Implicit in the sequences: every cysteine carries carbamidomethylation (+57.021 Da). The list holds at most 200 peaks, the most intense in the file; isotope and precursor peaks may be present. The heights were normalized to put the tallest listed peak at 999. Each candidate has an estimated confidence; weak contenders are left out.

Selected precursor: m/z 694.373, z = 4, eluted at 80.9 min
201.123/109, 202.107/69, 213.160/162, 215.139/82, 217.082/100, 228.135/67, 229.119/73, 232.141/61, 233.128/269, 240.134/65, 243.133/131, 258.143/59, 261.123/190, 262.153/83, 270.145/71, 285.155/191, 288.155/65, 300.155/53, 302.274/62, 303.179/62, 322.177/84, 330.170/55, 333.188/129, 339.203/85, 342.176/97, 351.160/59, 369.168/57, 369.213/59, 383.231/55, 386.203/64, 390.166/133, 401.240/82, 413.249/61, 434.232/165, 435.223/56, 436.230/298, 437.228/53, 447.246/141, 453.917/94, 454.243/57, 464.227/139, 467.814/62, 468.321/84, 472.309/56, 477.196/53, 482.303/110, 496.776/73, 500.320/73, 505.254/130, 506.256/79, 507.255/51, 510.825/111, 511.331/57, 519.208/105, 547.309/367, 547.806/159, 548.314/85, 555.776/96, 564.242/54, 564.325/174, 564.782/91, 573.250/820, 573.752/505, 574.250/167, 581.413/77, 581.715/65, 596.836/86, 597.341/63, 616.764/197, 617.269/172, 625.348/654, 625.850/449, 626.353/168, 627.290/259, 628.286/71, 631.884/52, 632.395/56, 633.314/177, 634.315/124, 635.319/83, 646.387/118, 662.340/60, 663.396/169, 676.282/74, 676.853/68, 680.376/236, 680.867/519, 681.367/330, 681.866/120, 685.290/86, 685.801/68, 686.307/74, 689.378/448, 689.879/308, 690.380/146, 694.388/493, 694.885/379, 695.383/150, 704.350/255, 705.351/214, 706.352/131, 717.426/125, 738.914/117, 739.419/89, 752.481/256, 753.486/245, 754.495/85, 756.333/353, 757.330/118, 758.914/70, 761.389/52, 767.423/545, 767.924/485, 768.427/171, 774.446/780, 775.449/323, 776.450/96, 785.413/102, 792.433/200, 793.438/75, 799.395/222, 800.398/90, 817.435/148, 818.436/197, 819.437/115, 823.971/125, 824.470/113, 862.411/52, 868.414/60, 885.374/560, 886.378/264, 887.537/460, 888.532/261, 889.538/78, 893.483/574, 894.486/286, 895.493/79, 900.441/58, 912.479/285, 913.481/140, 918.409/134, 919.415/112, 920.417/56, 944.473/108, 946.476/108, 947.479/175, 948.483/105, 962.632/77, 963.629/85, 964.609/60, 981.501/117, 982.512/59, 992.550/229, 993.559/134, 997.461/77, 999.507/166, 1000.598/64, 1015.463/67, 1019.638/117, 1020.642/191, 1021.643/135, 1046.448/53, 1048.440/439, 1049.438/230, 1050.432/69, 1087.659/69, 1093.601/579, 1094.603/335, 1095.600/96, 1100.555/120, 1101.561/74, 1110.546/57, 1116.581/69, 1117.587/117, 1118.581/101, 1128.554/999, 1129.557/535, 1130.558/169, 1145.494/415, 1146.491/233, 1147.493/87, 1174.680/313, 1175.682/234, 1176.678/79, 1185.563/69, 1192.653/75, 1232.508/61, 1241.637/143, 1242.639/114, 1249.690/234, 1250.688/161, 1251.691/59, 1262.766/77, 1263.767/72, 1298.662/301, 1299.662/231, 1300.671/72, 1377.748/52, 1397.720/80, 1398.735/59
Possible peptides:
#1 LDDVREALSEIGVQGVTVTEVKGFGR (confidence 99%)
Chemical formula: C120H200N34O41
Intensity explained: 46%
Backbone bonds with an ion: 18 of 25
Precursor neutral mass: 2773.463 Da
Marked peaks: 201.123 a2; 215.139 internal EI-CO; 217.082 internal SE; 228.135 internal VQ; 229.119 b2; 232.141 y2; 240.134 internal GVT-H2O; 243.133 internal EI; 258.143 internal GVT; 285.155 internal GVQ; 300.155 internal EIG; 342.176 internal GVQG; 386.203 internal QGVT; 401.240 internal VTVT; 436.230 y4; 447.246 y8++; 496.776 y9++; 547.309 y10++; 547.806 y10++ M+1; 555.776 b10-H2O++; 564.325 y5; 564.782 b10++; 596.836 y11++; 597.341 y11++ M+1; 625.348 y12++; 625.850 y12++ M+1; 626.353 y12++ M+2; 663.396 y6; 680.376 y13-H2O++; 680.867 y13-NH3++; 681.367 y13-NH3++ M+1; 681.866 y13-NH3++ M+2; 689.378 y13++; 689.879 y13++ M+1; 690.380 y13++ M+2; 738.914 y14++; 739.419 y14++ M+1; 758.914 y15-NH3++; 767.423 y15++; 767.924 y15++ M+1; 768.427 y15++ M+2; 792.433 y7; 793.438 y7 M+1; 799.395 b7; 800.398 b7 M+1; 823.971 y16++; 824.470 y16++ M+1; 893.483 y8; 894.486 y8 M+1; 895.493 y8 M+2; 912.479 b8; 913.481 b8 M+1; 981.501 b9-H2O; 982.512 b9-H2O M+1; 992.550 y9; 993.559 y9 M+1; 999.507 b9; 1093.601 y10; 1094.603 y10 M+1; 1095.600 y10 M+2; 1100.555 a10; 1101.561 a10 M+1; 1110.546 b10-H2O; 1128.554 b10; 1129.557 b10 M+1; 1130.558 b10 M+2; 1241.637 b11; 1242.639 b11 M+1; 1249.690 y12; 1250.688 y12 M+1; 1251.691 y12 M+2; 1298.662 b12; 1299.662 b12 M+1; 1300.671 b12 M+2; 1377.748 y13; 1397.720 b13; 1398.735 b13 M+1
Likely co-fragmented peptide: RLVVIGGGPIGLELAQAMQR (3+, m/z 693.40): 303.179 y2; 505.254 y4; 581.413 b5; 633.314 y5; 704.350 y6; 752.481 b8; 817.435 y7; 946.476 y8; 1019.638 b11; 1116.581 y10

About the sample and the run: The protein sample was treated with trypsin for digestion. Precursors were fragmented using HCD; instrument: Q Exactive HF-X.